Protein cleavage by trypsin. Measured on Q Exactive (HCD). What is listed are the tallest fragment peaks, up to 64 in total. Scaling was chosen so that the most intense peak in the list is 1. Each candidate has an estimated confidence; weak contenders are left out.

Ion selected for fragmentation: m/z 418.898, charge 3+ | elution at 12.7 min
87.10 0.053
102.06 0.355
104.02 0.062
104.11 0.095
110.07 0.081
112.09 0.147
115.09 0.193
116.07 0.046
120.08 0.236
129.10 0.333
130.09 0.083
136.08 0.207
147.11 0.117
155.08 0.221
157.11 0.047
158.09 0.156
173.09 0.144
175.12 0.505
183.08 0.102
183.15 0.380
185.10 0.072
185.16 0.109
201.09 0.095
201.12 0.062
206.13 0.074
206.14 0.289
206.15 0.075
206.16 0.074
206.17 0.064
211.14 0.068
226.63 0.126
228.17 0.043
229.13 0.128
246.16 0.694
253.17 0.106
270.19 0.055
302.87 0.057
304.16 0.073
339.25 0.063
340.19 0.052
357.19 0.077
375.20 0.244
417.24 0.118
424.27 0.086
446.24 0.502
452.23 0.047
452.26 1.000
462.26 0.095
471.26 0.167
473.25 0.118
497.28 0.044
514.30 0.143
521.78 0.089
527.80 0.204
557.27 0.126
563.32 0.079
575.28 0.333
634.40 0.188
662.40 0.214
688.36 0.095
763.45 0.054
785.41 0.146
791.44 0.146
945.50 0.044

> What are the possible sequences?
EALRPLEAEAR, probability 99%

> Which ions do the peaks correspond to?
[(102.06, "a1"), (112.09, "immonium R-NH3"), (157.11, "y1-H2O"), (158.09, "y1-NH3"), (173.09, "a2"), (175.12, "y1"), (183.08, "b2-H2O"), (183.15, "int. PL-CO"), (201.09, "b2"), (211.14, "int. PL"), (226.63, "b4-H2O^2"), (229.13, "y2-NH3"), (246.16, "y2"), (270.19, "int. LR"), (340.19, "int. PLE"), (357.19, "y3-H2O"), (375.20, "y3"), (446.24, "y4"), (452.26, "b4-H2O"), (462.26, "y8-H2O^2"), (471.26, "y8^2"), (527.80, "y9^2"), (557.27, "y5-H2O"), (563.32, "y10^2"), (575.28, "y5"), (662.40, "b6-H2O"), (688.36, "y6"), (785.41, "y7"), (791.44, "b7-H2O")]

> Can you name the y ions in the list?
y1, y2, y3, y4, y5, y6, y7, y8, y9 and y10.

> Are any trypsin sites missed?
No site was missed.

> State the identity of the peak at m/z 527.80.
m/z: 527.80 | Ion: y9^2 | Description: the last 9 residues (LRPLEAEAR), charge 2+

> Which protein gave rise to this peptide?
Syncoilin (Sync, Q9EPM5), residues 362 to 372.